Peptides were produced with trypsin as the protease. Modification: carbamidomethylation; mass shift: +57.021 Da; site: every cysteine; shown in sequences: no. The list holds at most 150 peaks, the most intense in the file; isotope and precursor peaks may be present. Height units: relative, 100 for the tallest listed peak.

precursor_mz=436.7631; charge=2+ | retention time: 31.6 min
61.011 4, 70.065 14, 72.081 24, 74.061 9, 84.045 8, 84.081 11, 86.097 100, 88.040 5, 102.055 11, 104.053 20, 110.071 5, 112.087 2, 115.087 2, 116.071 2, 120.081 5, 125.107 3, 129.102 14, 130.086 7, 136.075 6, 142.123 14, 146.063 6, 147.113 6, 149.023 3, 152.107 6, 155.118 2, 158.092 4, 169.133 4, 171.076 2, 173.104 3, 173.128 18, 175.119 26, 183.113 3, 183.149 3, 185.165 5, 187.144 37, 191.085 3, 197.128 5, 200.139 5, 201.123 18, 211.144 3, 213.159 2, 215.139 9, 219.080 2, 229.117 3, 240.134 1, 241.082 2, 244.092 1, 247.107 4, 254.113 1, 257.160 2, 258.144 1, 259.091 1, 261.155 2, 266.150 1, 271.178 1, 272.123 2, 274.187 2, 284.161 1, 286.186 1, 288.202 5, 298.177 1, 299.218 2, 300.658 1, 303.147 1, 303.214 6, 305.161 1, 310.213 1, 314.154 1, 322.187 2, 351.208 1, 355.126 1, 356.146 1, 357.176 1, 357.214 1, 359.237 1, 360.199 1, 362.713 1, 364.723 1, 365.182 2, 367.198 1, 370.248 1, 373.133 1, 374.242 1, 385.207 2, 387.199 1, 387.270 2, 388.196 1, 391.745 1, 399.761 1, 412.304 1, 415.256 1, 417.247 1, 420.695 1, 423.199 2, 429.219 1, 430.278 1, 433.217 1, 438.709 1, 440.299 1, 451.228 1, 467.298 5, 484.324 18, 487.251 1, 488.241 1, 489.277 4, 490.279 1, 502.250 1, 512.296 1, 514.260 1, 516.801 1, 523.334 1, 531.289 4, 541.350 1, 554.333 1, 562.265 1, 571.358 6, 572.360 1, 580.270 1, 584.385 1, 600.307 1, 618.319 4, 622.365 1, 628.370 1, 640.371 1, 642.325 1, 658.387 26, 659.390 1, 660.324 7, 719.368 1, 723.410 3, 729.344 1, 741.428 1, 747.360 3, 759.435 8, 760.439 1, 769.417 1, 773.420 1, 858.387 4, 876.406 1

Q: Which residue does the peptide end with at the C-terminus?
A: That is arginine (R).

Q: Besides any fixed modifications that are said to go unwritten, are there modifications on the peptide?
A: Nope.

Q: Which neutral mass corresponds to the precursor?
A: 871.512 Da, calculated as (m/z − 1.00728) × 2.

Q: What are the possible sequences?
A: LTSSPLVR
Estimated confidence: very high, 99%

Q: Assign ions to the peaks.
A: 70.065 = immonium P, 72.081 = immonium V, 74.061 = immonium T, 86.097 = immonium L/I, 112.087 = immonium R-NH3, 158.092 = y1-NH3, 175.119 = y1, 183.149 = internal PL-CO, 185.165 = internal LV-CO, 187.144 = a2, 197.128 = b2-H2O, 211.144 = internal PL, 213.159 = internal LV, 215.139 = b2, 254.113 = internal SSP-H2O, 257.160 = y2-NH3, 272.123 = internal SSP, 274.187 = y2, 284.161 = b3-H2O, 298.177 = internal SPL, 310.213 = internal PLV, 370.248 = y3-NH3, 385.207 = internal SSPL, 387.270 = y3, 467.298 = y4-NH3, 484.324 = y4, 554.333 = y5-NH3, 571.358 = y5, 572.360 = y5 isotope, 640.371 = y6-H2O, 658.387 = y6, 659.390 = y6 isotope, 741.428 = y7-H2O, 759.435 = y7, 760.439 = y7 isotope